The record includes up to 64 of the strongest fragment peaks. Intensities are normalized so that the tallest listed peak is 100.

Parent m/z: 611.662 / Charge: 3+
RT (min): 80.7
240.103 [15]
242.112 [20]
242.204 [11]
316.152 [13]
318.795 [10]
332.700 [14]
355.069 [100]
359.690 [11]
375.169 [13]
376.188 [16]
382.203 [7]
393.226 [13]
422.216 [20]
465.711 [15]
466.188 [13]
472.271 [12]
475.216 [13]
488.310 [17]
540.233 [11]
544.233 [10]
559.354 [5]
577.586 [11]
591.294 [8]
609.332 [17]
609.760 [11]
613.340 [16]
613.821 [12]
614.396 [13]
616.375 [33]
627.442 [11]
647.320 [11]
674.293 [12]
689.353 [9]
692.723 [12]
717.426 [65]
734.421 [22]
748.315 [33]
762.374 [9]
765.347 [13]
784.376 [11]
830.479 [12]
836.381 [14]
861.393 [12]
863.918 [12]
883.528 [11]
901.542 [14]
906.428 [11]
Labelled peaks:
717.426: y7
748.315: b6
616.375: y6
242.112: b2
488.310: y4
901.542: y9
861.393: b7
883.528: y9-H2O
559.354: y5
Best match: (+26.02)-SQYLDDIAALTGATVIR
Certainty: 0.80
Competing matches: n/a
Observed mass: 1831.964 Da

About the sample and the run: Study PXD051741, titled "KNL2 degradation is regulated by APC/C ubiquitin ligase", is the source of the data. Species sampled: Arabidopsis thaliana. The study asks how the kinetochore protein KNL2 is degraded in Arabidopsis and tests the role of the APC/C ubiquitin ligase. Tagged KNL2 was affinity-purified from Arabidopsis suspension cells, and the co-purified proteins were identified by gel-based LC-MS/MS to find interaction partners, including ubiquitin-pathway proteins. Sample details: extract: IgG bead affinity purification, in-gel tryptic digest. Peptides were generated by digestion with trypsin. MS/MS acquired on maXis.